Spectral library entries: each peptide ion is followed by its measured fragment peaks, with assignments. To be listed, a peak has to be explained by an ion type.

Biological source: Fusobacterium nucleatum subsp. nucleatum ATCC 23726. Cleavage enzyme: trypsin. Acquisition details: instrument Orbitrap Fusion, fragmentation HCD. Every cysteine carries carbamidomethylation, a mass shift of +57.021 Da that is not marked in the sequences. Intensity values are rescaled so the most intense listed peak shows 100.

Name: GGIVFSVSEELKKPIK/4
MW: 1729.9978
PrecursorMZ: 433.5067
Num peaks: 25
147.11 70 y1
200.14 20 a3
228.13 100 b3
242.19 26 y2-H2O
299.21 25 a4
327.20 26 b4
339.24 21 y3-H2O
346.13 64 SEE internal
357.25 89 y3
419.28 22 y7-H2O^2+
428.29 14 y7^2+
467.34 26 y4-H2O
483.81 16 y8-H2O^2+
485.35 48 y4
492.81 12 y8^2+
527.32 22 y9-H2O^2+
536.33 97 y9^2+
585.86 19 y10^2+
613.44 38 y5
629.37 25 y11^2+
694.40 59 y12-NH3^2+
726.53 31 y6
855.57 39 y7
984.62 12 y8
1071.64 36 y9
Probability correct: 99%

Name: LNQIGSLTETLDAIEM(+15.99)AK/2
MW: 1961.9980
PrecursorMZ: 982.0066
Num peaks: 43
200.14 5 a2
211.11 7 b2-NH3
214.15 14 QI-CO internal
218.15 6 y2
228.13 42 b2
242.15 6 QI internal
243.11 30 NQ internal
301.19 7 y3-CH4SO
328.20 7 a3
338.18 5 b3-H2O
339.17 23 b3-NH3
356.19 100 b3
365.19 20 y3
413.22 7 NQIG internal
430.23 16 y4-CH4SO
469.28 10 b4
476.22 8 y4-H2O
494.23 29 y4
543.32 11 y5-CH4SO
596.31 5 b6-NH3
607.32 15 y5
614.35 20 y6-CH4SO
678.35 27 y6
729.38 15 y7-CH4SO
793.38 21 y7
842.46 9 y8-CH4SO
906.46 11 y8
943.52 15 y9-CH4SO
1007.52 17 y9
1072.56 12 y10-CH4SO
1136.56 14 y10
1173.61 29 y11-CH4SO
1237.60 31 y11
1286.70 10 y12-CH4SO
1350.69 9 y12
1373.73 9 y13-CH4SO
1430.75 40 y14-CH4SO
1437.73 9 y13
1477.74 5 y14-NH3
1494.75 33 y14
1543.83 9 y15-CH4SO
1607.83 7 y15
1608.84 8 y15 isotope
Probability correct: 99%

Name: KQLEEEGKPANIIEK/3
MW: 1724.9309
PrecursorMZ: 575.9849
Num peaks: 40
141.10 6 PA-CO internal
147.11 28 y1
169.10 8 PA internal
186.12 33 GK internal
214.15 7 QL-CO internal
215.14 7 LE-CO internal
239.15 9 b2-H2O
240.13 24 b2-NH3
241.08 6 EE-H2O internal
242.15 7 QL internal
243.13 8 LE internal
257.16 6 b2
258.15 29 y2-H2O
259.09 9 EE internal
276.15 23 y2
283.14 25 PAN internal
370.24 9 b3
389.24 14 y3
392.73 31 y7^2+
396.22 39 PANI internal
482.27 5 b4-NH3
509.31 14 PANII internal
610.33 6 b5-H2O
611.30 7 b5-NH3
612.82 6 b11^2+
616.36 14 y5
628.33 9 b5
638.35 13 PANIIE internal
669.85 7 y12-H2O^2+
687.40 18 y6
735.39 12 y13^2+
757.37 11 b6
784.46 100 y7
790.42 6 b14^2+
790.92 10 y14-NH3^2+
791.41 10 y14-NH3^2+ isotope
796.38 7 b7-H2O
814.40 13 b7
942.49 14 b8
969.55 9 y9
Probability correct: 99%